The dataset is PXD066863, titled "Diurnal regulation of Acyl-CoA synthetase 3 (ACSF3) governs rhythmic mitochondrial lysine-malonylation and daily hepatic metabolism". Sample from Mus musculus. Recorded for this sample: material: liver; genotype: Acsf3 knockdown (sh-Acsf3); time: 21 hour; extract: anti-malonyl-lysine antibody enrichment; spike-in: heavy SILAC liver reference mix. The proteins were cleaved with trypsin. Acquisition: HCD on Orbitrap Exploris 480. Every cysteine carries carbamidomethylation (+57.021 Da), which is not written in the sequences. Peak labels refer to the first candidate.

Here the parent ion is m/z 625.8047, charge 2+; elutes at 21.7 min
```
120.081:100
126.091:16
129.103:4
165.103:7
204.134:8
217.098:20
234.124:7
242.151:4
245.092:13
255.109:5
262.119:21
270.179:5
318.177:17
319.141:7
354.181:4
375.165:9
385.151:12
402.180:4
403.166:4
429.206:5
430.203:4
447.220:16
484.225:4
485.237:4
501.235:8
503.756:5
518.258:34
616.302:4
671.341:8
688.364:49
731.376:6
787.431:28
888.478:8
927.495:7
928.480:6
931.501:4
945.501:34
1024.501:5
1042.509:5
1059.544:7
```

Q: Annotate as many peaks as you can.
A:
- 204.13: y2 +GK
- 318.18: y3 +N
- 447.22: y4 +E
- 518.26: y5 +A
- 262.12: b2 +FN
- 319.14: b3 +G
- 129.10: y1-H2O
- 429.21: y4-H2O
- 501.24: y5-NH3
- 245.09: b2-NH3
- 402.18: b4-H2O
- 403.17: b4-NH3
- 234.12: a2
- 120.08: imm(F)

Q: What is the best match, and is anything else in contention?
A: FNGTVK(+86.00)AENGK, probability 99%

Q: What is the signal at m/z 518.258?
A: The peak at m/z 518.258 comes from y5, that is, the last 5 residues (AENGK), charge 1+.

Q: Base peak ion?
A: That's imm(F) at m/z 120.081, in other words the immonium ion of phenylalanine.

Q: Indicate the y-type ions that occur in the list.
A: y2, y3, y4 and y5.